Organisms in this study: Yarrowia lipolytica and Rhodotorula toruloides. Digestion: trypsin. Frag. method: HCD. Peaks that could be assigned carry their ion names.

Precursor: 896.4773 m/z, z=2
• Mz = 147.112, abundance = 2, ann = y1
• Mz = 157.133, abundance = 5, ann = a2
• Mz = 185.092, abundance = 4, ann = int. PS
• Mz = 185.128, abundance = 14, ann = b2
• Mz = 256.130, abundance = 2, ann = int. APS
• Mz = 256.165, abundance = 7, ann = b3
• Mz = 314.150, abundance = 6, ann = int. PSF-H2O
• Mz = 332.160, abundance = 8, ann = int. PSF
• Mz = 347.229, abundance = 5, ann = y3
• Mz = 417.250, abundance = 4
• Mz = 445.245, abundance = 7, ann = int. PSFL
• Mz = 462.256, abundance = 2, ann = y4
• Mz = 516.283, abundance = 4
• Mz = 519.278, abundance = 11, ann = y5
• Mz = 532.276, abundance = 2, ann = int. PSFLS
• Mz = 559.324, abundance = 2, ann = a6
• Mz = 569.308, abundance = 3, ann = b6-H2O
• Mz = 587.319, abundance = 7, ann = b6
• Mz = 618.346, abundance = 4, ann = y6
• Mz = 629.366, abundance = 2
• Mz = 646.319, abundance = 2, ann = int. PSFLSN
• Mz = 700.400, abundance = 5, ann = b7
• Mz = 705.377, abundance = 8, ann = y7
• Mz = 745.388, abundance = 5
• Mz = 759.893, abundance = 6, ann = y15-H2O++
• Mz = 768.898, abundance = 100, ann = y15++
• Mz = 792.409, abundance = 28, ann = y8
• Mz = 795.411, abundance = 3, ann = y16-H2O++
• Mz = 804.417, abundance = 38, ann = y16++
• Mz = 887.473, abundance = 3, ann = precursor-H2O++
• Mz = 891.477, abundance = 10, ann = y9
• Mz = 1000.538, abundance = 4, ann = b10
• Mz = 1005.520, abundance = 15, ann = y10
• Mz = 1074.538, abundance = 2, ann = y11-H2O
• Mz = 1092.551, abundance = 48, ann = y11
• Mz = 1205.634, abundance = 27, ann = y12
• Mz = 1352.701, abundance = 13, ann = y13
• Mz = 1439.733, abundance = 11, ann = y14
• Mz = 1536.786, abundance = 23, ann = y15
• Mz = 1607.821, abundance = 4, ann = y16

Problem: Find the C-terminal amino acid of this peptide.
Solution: Lysine [K].

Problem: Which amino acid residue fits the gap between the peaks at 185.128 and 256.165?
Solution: A gap of 71.037 fits alanine (A), residue mass 71.037.

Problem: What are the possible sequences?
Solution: IAAPSFLSNVSSVGDSLK - 0.99

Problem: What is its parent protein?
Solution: acetylornithine transaminase (AAT19DRAFT_14878, A0A2T0A927, Rhodotorula toruloides), residues 392 to 409; number of other genes with the same peptide: 1.

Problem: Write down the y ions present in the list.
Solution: y1, y3, y4, y5, y6, y7, y8, y9, y10, y11, y12, y13, y14, y15 and y16.

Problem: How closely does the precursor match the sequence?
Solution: theoretical_mz=896.4780; error=-0.8 ppm.

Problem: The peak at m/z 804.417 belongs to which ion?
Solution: The annotation at m/z 804.417 is y16++, which stands for the last 16 residues (APSFLSNVSSVGDSLK), charge 2+.